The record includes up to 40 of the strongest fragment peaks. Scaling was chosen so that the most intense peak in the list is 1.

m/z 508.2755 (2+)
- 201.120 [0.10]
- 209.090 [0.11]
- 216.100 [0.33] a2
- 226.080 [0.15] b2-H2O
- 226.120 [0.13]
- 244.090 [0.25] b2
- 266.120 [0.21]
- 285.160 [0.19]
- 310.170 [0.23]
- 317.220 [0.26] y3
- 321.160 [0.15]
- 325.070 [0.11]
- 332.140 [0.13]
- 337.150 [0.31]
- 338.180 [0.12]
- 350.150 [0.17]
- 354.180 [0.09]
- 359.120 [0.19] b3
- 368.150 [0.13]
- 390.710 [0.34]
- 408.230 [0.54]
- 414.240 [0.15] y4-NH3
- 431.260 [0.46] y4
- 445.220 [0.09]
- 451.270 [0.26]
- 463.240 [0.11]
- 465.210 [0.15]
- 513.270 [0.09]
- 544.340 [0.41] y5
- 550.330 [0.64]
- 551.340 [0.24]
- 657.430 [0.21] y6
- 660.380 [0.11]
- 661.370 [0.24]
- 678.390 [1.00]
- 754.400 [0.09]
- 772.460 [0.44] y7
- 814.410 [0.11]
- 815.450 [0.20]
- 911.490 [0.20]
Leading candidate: NEDLINGIK, 99%
Modified residues: none | Precursor error: +1.8 ppm | Intensity explained: 30% | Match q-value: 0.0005 | Residues the ladder does not order: N1-E2, G7-K9

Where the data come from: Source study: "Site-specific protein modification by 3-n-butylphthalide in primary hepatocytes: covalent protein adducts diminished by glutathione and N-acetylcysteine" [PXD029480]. The sample under study is from Rattus norvegicus. Enzymatic digestion was performed using trypsin. Mass spectrometer: Q Exactive HF-X.